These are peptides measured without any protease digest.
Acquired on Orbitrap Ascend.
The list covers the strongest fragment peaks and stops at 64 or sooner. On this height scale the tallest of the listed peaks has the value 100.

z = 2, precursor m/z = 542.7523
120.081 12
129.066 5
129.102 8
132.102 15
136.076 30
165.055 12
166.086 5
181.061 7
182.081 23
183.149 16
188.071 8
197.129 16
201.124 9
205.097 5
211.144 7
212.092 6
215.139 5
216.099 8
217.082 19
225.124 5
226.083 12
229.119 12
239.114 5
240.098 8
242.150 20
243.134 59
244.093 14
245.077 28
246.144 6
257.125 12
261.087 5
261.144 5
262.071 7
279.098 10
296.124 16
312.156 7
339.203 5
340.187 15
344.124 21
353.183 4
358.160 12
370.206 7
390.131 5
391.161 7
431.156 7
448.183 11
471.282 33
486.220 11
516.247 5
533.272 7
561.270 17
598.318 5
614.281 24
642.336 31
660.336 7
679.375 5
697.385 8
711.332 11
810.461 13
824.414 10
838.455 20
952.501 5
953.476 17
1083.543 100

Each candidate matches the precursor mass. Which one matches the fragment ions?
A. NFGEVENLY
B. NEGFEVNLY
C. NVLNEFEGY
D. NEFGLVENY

D

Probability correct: 99%
Peak annotations: [(182.081, "y1"), (296.124, "y2"), (244.093, "b2"), (391.161, "b3"), (448.183, "b4"), (561.270, "b5"), (660.336, "b6"), (279.098, "y2-NH3"), (226.083, "b2-H2O"), (431.156, "b4-NH3"), (216.099, "a2"), (533.272, "a5"), (120.081, "F immonium"), (136.076, "Y immonium")]
Probably mixed in: DELQQPLEL [z=2] - y1 132.102, b2 245.077, y2 261.144, b3 358.160, y4 471.282, b4 486.220, b5 614.281, b6 711.332, b7 824.414